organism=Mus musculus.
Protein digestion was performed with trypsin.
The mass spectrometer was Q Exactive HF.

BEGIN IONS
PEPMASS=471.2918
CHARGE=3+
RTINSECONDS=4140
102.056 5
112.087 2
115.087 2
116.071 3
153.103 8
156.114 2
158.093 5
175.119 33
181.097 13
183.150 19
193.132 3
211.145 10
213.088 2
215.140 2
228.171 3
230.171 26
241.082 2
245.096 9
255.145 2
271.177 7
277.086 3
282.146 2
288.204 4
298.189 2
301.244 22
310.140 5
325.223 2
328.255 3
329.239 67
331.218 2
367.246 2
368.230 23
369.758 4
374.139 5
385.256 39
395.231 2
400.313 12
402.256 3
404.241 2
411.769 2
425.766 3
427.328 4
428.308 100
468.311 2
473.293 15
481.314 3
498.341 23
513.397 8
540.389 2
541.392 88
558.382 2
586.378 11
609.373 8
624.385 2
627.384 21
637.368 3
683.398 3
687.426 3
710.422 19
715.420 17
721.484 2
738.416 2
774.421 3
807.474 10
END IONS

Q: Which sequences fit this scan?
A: [+229.1629]-VVLPM[+15.9949]ELPIR (0.99)

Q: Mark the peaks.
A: 175.119 (y1); 288.204 (y2); 385.256 (y3); 193.132 (y3²⁺); 498.341 (y4); 627.384 (y5); 774.421 (y6); 329.239 (b1); 428.308 (b2); 541.392 (b3); 158.093 (y1-NH3); 271.177 (y2-NH3); 367.246 (y3-H2O); 368.230 (y3-NH3); 481.314 (y4-NH3); 609.373 (y5-H2O); 710.422 (y6-CH4SO); 807.474 (y7-CH4SO); 721.484 (b5-CH4SO); 301.244 (a1); 400.313 (a2); 513.397 (a3); 183.150 (int LP-CO); 211.145 (int LP); 245.096 (int PM[+15.9949]); 277.086 (int M[+15.9949]E); 374.139 (int PM[+15.9949]E); 102.056 (imm. E); 112.087 (imm. R-NH3); 230.171 (tag ion)

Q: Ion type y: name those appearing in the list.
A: y1, y2, y3, y4, y5 and y6.

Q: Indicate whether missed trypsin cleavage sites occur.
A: Missed sites: 0.

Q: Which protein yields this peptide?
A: Cytochrome c oxidase subunit 2 (Mtco2, P00405), residues 142 to 151; number of other genes with the same peptide: 1.

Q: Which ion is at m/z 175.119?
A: m/z: 175.119 | Ion: y1 | Description: the last residue (R), charge 1+